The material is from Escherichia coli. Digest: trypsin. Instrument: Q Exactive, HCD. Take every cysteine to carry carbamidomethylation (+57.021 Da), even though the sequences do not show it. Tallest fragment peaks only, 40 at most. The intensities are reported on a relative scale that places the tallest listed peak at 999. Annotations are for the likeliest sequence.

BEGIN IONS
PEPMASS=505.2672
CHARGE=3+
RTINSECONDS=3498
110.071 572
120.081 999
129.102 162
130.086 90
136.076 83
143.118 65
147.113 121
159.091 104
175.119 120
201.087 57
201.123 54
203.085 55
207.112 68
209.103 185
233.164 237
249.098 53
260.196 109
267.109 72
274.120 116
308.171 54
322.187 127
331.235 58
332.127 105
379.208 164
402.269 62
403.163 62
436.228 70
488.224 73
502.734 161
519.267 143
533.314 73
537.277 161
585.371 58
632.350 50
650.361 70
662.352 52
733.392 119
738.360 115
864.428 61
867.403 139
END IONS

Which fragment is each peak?
147.113: y1 +K; 260.196: y2 +L; 331.235: y3 +A; 402.269: y4 +A; 533.314: y5 +M; 662.352: y6 +E; 733.392: y7 +A; 864.428: y8 +M; 209.103: b2 +AH; 322.187: b3 +L; 436.228: b4 +N; 537.277: b5 +T; 650.361: b6 +L; 129.102: y1-H2O; 130.086: y1-NH3; 519.267: b5-H2O; 632.350: b6-H2O; 201.087: internal-AE; 203.085: internal-MA; 274.120: internal-MAA; 332.127: internal-MAE; 403.163: internal-AEMA; 110.071: imm. H

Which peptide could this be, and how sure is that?
AHLNTLMAEMAALK
Chance of being right: 0.99